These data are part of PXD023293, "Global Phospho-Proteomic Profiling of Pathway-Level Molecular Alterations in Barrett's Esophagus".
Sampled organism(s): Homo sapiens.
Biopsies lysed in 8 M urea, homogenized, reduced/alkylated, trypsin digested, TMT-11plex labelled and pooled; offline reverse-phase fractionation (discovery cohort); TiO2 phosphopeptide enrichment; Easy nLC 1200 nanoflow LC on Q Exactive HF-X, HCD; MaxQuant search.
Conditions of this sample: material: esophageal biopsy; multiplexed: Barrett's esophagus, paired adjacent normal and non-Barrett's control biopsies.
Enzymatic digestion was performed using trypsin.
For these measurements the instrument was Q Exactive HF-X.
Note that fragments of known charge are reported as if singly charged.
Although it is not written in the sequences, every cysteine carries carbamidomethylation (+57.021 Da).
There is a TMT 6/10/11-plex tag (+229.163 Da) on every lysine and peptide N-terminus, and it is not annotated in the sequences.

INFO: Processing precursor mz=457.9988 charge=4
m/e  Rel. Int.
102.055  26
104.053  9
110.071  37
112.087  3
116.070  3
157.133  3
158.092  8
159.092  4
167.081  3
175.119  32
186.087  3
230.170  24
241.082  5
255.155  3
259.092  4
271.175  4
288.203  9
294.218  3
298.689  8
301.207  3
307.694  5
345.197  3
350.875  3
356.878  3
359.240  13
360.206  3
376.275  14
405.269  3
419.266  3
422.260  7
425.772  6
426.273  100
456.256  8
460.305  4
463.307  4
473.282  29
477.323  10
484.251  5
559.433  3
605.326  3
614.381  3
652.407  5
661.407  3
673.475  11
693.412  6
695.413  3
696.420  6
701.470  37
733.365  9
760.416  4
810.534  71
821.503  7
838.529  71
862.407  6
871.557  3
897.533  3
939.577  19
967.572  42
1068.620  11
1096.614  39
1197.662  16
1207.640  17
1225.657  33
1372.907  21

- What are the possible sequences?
  KNHEEEMNALR (confidence 99%)

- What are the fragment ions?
  102.055 = imm(E), 104.053 = imm(M), 110.071 = imm(H), 112.087 = imm(R-NH3), 158.092 = y1-NH3, 175.119 = y1, 186.087 = int NA, 230.170 = whole tag, 241.082 = int EE-H2O, 259.092 = int EE, 271.175 = y2-NH3, 288.203 = y2, 294.218 = b1++, 359.240 = y3, 456.256 = y4-NH3, 473.282 = y4, 559.433 = a1, 673.475 = a2, 701.470 = b2, 733.365 = y6, 810.534 = a3, 821.503 = b3-NH3, 838.529 = b3, 862.407 = y7, 939.577 = a4, 967.572 = b4, 1068.620 = a5, 1096.614 = b5, 1197.662 = a6, 1207.640 = b6-H2O, 1225.657 = b6

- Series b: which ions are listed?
  b1, b2, b3, b4, b5 and b6.

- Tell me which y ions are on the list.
  y1, y2, y3, y4, y6 and y7.